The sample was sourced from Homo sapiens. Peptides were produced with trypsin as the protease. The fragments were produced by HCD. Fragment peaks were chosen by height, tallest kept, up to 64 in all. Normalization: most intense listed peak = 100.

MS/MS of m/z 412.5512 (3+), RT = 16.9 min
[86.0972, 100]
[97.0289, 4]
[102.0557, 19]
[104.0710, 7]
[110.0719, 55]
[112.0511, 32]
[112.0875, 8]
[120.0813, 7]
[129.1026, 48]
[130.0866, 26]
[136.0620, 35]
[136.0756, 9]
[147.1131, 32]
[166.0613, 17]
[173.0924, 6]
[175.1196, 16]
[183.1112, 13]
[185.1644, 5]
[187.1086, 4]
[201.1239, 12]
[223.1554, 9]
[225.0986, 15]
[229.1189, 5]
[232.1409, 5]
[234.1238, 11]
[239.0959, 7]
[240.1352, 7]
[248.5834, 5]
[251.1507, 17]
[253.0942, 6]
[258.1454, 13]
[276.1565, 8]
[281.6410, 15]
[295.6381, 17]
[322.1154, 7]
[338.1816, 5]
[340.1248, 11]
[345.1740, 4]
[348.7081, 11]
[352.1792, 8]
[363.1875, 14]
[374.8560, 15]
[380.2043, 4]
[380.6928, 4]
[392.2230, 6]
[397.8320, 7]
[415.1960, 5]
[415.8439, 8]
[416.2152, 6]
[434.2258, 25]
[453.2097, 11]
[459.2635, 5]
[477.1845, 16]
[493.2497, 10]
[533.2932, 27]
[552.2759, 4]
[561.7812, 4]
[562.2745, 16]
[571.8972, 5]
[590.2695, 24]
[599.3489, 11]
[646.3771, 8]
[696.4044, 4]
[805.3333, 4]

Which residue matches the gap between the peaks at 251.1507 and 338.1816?
Difference 87.0309, in line with serine (S) (residue mass 87.0320).

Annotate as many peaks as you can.
86.0972 is immonium L/I, 102.0557 is immonium E, 110.0719 is immonium H, 129.1026 is y(1)-H2O, 130.0866 is y(1)-NH3, 147.1131 is y(1), 173.0924 is y(3)-H2O^2, 223.1554 is a(2), 225.0986 is int HS, 251.1507 is b(2), 253.0942 is int DH, 258.1454 is y(2)-H2O, 276.1565 is y(2), 295.6381 is b(5)^2, 322.1154 is int HSD-H2O, 338.1816 is b(3), 340.1248 is int HSD, 345.1740 is y(3)-H2O, 352.1792 is b(6)^2, 363.1875 is y(3), 374.8560 is y(10)^3, 392.2230 is y(7)^2, 416.2152 is y(4)-H2O, 434.2258 is y(4), 453.2097 is b(4), 477.1845 is int HSDH, 493.2497 is y(9)^2, 533.2932 is y(5), 561.7812 is y(10)^2, 562.2745 is a(5), 590.2695 is b(5), 646.3771 is y(6)

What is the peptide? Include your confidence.
IHSDHLVASEK (0.99)